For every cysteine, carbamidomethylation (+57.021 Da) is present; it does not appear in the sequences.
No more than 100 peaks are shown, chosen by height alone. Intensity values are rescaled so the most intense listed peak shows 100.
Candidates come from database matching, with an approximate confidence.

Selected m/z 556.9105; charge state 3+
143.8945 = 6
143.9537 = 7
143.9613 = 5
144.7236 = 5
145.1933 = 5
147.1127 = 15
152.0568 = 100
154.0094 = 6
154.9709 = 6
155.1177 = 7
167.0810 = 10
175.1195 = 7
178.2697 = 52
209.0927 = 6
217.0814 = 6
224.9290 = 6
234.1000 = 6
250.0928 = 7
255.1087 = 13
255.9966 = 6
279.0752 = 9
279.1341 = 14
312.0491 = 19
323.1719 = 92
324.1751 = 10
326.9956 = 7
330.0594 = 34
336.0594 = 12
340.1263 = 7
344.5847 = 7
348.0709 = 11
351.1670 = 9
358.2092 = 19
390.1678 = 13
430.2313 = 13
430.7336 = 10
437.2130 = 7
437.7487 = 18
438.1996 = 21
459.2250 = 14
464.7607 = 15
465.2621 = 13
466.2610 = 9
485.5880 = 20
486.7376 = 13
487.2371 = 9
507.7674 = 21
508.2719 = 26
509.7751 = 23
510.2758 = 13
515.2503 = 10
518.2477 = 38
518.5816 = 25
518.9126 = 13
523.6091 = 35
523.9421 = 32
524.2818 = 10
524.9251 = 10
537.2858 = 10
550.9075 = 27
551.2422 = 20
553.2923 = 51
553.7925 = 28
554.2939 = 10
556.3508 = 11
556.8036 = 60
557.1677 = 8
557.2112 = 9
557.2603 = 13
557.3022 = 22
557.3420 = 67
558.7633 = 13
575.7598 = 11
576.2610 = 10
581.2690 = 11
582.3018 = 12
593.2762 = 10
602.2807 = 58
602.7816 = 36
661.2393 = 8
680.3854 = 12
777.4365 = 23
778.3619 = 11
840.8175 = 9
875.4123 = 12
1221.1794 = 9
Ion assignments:
147.11	y1
358.21	y3
778.36	y6
875.41	y7
486.74	y8++
515.25	y9++
558.76	y10++
602.28	y11++
680.39	y6-H3PO4
777.44	y7-H3PO4
437.75	y8-H3PO4++
509.78	y10-H3PO4++
553.29	y11-H3PO4++
593.28	y11-H2O++
255.11	b3-H3PO4
336.06	b3-NH3
550.91	parent-H2O+++
487.24	y8++ iso1
510.28	y10-H3PO4++ iso1
551.24	parent-H2O+++ iso1
553.79	y11-H3PO4++ iso1
554.29	y11-H3PO4++ iso2
602.78	y11++ iso1
Peptide candidates: {"QGS[Phospho]ISSGPPPRS[Phospho]PNK": "98%"}
Molecular formula: C63H107N21O28P2
Explained intensity: 29%
Cleavages seen: 8 of 14
Precursor neutral mass: 1667.710 Da

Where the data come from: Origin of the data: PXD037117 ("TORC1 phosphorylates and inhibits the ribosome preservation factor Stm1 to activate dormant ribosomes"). Organisms in this study: Saccharomyces cerevisiae and Homo sapiens. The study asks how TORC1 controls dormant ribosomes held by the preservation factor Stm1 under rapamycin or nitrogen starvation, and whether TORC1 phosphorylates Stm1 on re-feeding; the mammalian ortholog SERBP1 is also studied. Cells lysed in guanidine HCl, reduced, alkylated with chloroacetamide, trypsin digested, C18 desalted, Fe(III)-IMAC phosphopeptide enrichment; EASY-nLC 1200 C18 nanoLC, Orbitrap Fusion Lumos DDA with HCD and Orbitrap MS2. The sample: extract: phosphopeptides (Fe(III)-IMAC enrichment). Acquisition was done on Orbitrap Fusion Lumos.